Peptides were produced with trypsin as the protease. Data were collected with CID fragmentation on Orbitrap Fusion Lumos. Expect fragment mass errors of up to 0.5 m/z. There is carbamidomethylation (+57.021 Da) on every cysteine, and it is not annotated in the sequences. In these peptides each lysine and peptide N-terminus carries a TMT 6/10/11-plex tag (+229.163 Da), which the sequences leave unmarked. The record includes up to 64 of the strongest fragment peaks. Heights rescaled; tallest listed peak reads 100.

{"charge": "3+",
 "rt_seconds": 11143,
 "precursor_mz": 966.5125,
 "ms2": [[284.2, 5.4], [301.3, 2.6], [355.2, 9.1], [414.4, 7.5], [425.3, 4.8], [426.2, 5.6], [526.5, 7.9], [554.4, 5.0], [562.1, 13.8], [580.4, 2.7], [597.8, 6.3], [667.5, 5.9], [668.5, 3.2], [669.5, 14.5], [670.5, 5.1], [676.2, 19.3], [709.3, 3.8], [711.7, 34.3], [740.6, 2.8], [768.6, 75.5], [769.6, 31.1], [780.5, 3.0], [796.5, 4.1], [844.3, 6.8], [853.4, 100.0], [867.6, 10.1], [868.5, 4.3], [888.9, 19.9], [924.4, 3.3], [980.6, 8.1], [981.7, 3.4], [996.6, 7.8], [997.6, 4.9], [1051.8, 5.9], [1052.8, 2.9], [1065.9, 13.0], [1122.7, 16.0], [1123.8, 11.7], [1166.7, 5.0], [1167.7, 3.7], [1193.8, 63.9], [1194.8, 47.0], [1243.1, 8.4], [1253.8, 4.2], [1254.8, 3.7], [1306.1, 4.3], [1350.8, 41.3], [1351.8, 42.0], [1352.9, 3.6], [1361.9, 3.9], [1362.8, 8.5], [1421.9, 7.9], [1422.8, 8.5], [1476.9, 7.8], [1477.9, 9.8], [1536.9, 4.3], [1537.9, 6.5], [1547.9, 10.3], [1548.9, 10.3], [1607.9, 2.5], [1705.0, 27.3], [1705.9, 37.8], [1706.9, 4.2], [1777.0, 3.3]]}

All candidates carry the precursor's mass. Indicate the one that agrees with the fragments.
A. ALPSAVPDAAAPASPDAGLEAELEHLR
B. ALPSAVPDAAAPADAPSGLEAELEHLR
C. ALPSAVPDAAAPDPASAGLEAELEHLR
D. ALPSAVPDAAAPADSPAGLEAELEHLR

B. b and y ion matches: 26 for A, 32 for B, 24 for C and 28 for D.

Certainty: almost certain, 99%
Annotated peaks:
  301.3 b1
  414.4 b2
  425.3 y3
  554.4 y4
  562.1 b10 2+
  580.4 b4-H2O
  667.5 y5
  668.5 y5 13C
  669.5 b5
  670.5 b5 13C
  676.2 y12 2+
  711.7 y13 2+
  740.6 a6
  768.6 b6
  769.6 b6 13C
  796.5 y6
  853.4 y16 2+
  867.6 y7
  868.5 y7 13C
  888.9 y17 2+
  924.4 y18 2+
  980.6 b8
  981.7 b8 13C
  996.6 y8
  997.6 y8 13C
  1065.9 y21 2+
  1122.7 b10
  1123.8 b10 13C
  1166.7 y10
  1167.7 y10 13C
  1193.8 b11
  1194.8 b11 13C
  1243.1 y25 2+
  1253.8 y11
  1254.8 y11 13C
  1350.8 y12
  1351.8 y12 13C
  1361.9 b13
  1421.9 y13
  1422.8 y13 13C
  1476.9 b14
  1536.9 y14
  1547.9 b15
  1548.9 b15 13C
  1607.9 y15
  1705.0 y16